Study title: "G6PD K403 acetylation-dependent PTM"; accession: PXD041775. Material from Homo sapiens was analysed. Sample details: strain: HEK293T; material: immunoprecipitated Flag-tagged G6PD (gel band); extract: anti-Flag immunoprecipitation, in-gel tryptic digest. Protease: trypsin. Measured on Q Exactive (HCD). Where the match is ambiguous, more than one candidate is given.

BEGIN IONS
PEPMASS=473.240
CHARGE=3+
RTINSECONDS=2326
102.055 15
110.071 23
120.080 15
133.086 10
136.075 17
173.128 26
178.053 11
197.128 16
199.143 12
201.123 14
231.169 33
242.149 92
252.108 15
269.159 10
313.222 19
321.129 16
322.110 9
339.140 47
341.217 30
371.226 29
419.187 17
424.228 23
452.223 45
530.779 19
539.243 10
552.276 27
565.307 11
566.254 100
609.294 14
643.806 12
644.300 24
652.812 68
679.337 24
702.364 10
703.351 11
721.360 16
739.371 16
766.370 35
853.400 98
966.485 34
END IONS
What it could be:
1. LSNHISSLFRED (0.99)
Mods: none
Calculated monoisotopic mass: 1416.6997 Da
Matched intensity: 69%
Cleavages seen: 9 of 11
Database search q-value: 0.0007
Protein: Glucose-6-phosphate 1-dehydrogenase (G6PD, P11413)
Location: 183-194
Residues whose order the peaks leave open: R10-D12
Peak annotations: y3 419.187, y4 566.254, y5 679.337, y6 766.370, y7 853.400, y8 966.485, y9^2 552.276, y10^2 609.294, y11^2 652.812, b2 201.123, b4 452.223, b5 565.307, b7 739.371, y11-H2O^2 643.806, y11-NH3^2 644.300, b7-H2O 721.360, a2 173.128, a4 424.228, int(NH) 252.108, int(SNH-H2O) 321.129, int(SNH) 339.140, imm. E 102.055, imm. H 110.071, imm. F 120.080